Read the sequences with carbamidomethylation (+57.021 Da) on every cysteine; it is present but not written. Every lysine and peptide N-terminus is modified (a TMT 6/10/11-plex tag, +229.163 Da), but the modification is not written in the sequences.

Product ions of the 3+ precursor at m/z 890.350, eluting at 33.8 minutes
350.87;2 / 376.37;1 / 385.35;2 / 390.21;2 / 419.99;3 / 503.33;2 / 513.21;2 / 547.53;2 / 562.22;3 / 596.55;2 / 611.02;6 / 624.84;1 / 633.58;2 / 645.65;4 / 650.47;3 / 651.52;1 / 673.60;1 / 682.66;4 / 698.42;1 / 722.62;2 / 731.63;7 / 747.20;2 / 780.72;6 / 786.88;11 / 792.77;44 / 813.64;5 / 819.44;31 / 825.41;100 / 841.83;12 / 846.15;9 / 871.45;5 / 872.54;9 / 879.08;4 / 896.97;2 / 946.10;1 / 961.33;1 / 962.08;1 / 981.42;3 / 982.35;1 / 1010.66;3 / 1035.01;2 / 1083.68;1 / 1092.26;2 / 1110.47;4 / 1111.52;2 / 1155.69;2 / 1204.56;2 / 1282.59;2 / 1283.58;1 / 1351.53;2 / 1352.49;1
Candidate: SRINS[Phospho]S[Phospho]GES[Phospho]GDESDEFLQSR
ID confidence: 0.65
Next best: S[Phospho]RINSS[Phospho]GES[Phospho]GDESDEFLQSR (prob. 0.25); S[Phospho]RINS[Phospho]SGES[Phospho]GDESDEFLQSR (prob. 0.05)
Assignments for the leading candidate: {"b4^2+": 350.87, "y3": 390.21, "y4": 503.33, "b8^2+": 611.02, "y5": 650.47, "y5 iso1": 651.52, "b11-98^2+": 731.63, "y8": 981.42, "y8 iso1": 982.35, "b15^2+": 1010.66, "b16-98^2+": 1035.01, "y9": 1110.47, "y9 iso1": 1111.52, "b18-98^2+": 1155.69, "b18^2+": 1204.56, "y11": 1282.59, "y11 iso1": 1283.58, "y12-98": 1351.53, "y12-98 iso1": 1352.49}

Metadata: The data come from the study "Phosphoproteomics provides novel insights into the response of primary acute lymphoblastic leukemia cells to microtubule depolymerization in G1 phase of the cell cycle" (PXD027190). The sample was obtained from Homo sapiens. Sample conditions: strain: ALL-5 primary acute lymphoblastic leukemia cells; material: cells (G1 phase, elutriated); health: acute lymphoblastic leukemia; medium: Iscove's Modified Dulbecco's Medium with supplements; extract: phosphopeptide enriched (TiO2 and Fe-NTA). Proteins were proteolysed with trypsin. Instrument used: Orbitrap Fusion Lumos. Fragments were measured at unit resolution, so match them within 0.5 m/z.